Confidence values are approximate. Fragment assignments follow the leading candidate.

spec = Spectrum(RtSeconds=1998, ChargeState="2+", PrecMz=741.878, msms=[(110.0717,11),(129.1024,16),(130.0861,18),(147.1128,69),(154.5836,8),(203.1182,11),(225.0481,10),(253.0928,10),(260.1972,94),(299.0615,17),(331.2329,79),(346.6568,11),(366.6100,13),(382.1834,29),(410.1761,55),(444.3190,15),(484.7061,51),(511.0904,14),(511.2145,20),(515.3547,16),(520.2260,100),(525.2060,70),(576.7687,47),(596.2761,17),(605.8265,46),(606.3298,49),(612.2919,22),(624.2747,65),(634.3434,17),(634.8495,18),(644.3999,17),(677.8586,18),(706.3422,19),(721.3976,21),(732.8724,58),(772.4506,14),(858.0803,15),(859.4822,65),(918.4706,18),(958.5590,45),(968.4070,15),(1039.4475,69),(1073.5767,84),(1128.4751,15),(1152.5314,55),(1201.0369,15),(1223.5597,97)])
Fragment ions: y1 at 147.1128; y2 at 260.1972; y3 at 331.2329; y4 at 444.3190; y5 at 515.3547; y6 at 644.3999; y7 at 772.4506; y8 at 859.4822; y9 at 958.5590; y10 at 1073.5767; y11²⁺ at 605.8265; y12²⁺ at 634.3434; y13²⁺ at 677.8586; b5 at 410.1761; b6 at 525.2060; b7 at 624.2747; b10 at 968.4070; b10²⁺ at 484.7061; b11 at 1039.4475; b11²⁺ at 520.2260; b12 at 1152.5314; b12²⁺ at 576.7687; b13 at 1223.5597; b13²⁺ at 612.2919; y1-H2O at 129.1024; y1-NH3 at 130.0861; b11-H2O²⁺ at 511.2145; a5 at 382.1834; a7 at 596.2761; precursor-H2O²⁺ at 732.8724; internal-HN(+0.98) at 253.0928; imm(H) at 110.0717; y11²⁺+i at 606.3298; y12²⁺+i at 634.8495
Leading candidate: AGSGHN(+0.98)VSQEALAIK
Chance of being right: 99%
Modified residues: deamidation on N6; Bond coverage: 13 of 14; Organism: Homo sapiens; Order taken from the database: A1-G2

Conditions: The specimen is from Homo sapiens. These are HCD spectra.